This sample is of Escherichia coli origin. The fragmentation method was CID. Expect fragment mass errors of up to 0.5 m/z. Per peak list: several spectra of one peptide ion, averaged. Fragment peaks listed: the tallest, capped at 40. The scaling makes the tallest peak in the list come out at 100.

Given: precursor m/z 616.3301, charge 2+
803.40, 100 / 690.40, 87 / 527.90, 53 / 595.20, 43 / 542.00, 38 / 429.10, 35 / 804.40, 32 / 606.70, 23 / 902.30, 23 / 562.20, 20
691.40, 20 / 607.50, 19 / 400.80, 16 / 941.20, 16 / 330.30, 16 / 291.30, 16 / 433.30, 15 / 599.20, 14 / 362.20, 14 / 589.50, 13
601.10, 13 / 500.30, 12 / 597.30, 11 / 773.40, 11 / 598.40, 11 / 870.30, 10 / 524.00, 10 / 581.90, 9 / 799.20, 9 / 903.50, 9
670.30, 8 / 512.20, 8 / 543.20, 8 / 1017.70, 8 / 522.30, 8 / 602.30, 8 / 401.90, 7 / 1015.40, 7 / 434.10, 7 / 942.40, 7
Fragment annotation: 291.30 = y(3) | 362.20 = y(4) | 433.30 = y(5) | 562.20 = y(6) | 690.40 = y(8) | 803.40 = y(9) | 902.30 = y(10) | 1015.40 = y(11) | 330.30 = b(3) | 429.10 = b(4) | 542.00 = b(5) | 670.30 = b(7) | 799.20 = b(8) | 870.30 = b(9) | 595.20 = b(6)-H2O | 691.40 = y(8) 13C | 804.40 = y(9) 13C
Possible peptides:
* TDLVIAGEAAGSK (99%)
Formula: C52H90N14O20
Matched intensity: 62%
Protein match: DNA ligase (ligA, P15042)
Location: 636-648
Species: Escherichia coli
Order not shown by the fragments: T1-D2, A6-G7, G11-K13